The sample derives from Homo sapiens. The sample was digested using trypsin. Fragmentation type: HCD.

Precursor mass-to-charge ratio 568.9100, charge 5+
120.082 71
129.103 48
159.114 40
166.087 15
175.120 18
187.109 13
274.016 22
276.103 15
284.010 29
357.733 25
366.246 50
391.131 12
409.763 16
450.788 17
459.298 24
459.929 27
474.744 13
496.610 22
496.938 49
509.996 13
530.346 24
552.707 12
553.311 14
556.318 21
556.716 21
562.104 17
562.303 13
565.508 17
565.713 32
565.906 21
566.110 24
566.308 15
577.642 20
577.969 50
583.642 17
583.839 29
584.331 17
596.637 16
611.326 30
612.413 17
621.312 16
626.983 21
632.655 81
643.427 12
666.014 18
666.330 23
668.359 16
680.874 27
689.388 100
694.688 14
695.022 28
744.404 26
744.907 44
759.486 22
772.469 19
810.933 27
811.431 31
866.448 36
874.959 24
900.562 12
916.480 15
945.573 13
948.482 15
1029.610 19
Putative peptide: KIKELFSVM[+15.9949]QDQPNHEKELNKIR (prob. 99%)
Precursor mass error: +4.3 ppm
Protein: Deuterosome assembly protein 1 (DEUP1, Q05D60)
Protein positions: 327-349
Precursor neutral mass: 2839.514 Da
Fragment matches:
175.120 → y1+ +R
530.346 → y4+ +NKI
643.427 → y5+ +L
772.469 → y6+ +E
900.562 → y7+ +K
450.788 → y7++
1029.610 → y8+ +E
583.839 → y9++ +H
689.388 → y11++ +PN
459.929 → y11+++
810.933 → y13++ +DQ
874.959 → y14++ +Q
583.642 → y14+++
948.482 → y15++ +M[+15.9949]
632.655 → y15+++
694.688 → y17+++ +SV
612.413 → b5+
759.486 → b6+ +F
945.573 → b8+ +SV
668.359 → b11++ +M[+15.9949]QD
680.874 → y11-NH3++
744.404 → y12-H2O++
744.907 → y12-NH3++
866.448 → y14-NH3++
916.480 → y15-CH4SO++
565.508 → parent-NH3^5
159.114 → internal-SV-CO
187.109 → internal-SV
276.103 → internal-M[+15.9949]Q
391.131 → internal-M[+15.9949]QD
120.082 → imm(F)
565.713 → parent-NH3^5 isotope
695.022 → y17+++ isotope
811.431 → y13++ isotope